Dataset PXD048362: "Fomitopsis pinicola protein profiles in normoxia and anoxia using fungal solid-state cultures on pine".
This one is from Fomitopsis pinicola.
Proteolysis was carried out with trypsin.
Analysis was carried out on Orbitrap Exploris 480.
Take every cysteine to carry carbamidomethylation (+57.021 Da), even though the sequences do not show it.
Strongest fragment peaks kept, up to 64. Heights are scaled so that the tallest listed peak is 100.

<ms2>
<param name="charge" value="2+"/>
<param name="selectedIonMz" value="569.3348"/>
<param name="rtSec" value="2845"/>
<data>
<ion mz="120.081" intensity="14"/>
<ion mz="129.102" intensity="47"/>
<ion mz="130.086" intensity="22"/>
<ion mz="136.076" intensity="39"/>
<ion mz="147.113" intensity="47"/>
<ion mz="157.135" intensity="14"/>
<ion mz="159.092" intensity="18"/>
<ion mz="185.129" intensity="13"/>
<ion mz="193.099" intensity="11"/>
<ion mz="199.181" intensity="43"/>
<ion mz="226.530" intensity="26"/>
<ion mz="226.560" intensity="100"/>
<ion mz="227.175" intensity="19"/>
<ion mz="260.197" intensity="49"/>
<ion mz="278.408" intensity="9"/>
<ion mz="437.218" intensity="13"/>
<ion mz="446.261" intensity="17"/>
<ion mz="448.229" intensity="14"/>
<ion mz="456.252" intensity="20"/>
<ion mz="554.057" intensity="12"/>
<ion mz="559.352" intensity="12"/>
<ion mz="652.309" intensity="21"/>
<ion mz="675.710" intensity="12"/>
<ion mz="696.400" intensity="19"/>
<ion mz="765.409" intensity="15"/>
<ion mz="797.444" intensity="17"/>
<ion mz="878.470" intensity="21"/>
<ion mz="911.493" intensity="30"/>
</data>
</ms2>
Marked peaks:
ion	m/z
y1+ +K	147.113
y2+ +L	260.197
y4+ +AD	446.261
y5+ +L	559.352
y6+ +H	696.400
y7+ +T	797.444
y8+ +N	911.493
y8++	456.252
b2+ +LL	227.175
b8+	878.470
y1-H2O+	129.102
y1-NH3+	130.086
a2+	199.181
internal LA-CO	157.135
internal LA	185.129
Assignment: LLNTHLADLK
Estimated probability: 0.99
Also possible: n/a
Mods: none
Precursor error: -0.3 ppm
Explained intensity: 56%
Bonds covered: 7 of 9
Residues whose order the peaks leave open: A7-D8